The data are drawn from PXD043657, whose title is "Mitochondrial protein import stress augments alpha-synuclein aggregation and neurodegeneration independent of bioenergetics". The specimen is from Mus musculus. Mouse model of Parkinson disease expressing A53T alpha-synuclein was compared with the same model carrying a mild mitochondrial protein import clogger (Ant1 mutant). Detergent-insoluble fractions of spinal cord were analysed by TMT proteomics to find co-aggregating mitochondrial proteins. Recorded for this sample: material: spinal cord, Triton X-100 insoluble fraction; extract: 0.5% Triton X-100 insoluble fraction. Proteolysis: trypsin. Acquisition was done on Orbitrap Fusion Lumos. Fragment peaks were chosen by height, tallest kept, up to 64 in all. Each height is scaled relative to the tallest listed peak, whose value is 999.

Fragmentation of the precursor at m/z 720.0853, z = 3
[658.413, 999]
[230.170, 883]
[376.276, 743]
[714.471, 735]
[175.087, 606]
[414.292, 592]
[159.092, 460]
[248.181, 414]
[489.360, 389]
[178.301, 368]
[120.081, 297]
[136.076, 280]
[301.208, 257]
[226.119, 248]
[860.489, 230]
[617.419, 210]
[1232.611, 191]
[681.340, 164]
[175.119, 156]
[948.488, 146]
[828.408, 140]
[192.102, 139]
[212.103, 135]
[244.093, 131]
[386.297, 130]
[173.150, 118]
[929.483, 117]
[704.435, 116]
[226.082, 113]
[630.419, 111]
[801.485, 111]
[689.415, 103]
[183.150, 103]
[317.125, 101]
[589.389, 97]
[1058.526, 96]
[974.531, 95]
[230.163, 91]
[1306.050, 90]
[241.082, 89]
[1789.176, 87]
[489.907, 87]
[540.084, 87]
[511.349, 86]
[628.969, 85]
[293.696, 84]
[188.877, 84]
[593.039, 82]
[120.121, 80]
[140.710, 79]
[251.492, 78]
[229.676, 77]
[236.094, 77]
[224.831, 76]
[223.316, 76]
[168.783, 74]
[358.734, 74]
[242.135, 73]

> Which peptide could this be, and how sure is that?
[TMT6plex]-ALPFW[Oxidation]NEEIVPQIK[TMT6plex]
Estimated probability: 0.90

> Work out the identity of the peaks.
658.413: b4, 230.170: tag ion, 376.276: y1, 714.471: y4, 414.292: b2, 159.092: Imm-W, 489.360: y2, 120.081: Imm-F, 301.208: b1, 226.119: int(PQ), 860.489: b5, 617.419: y3, 1232.611: b8, 244.093: int(NE), 386.297: a2, 226.082: int(NE-H2O), 630.419: a4, 317.125: int(W[Oxidation]N), 974.531: b6, 511.349: b3

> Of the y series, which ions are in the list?
y1, y2, y3 and y4.

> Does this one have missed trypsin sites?
No site was missed.

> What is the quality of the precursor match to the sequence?
Expected m/z 720.0819; deviation +4.7 ppm.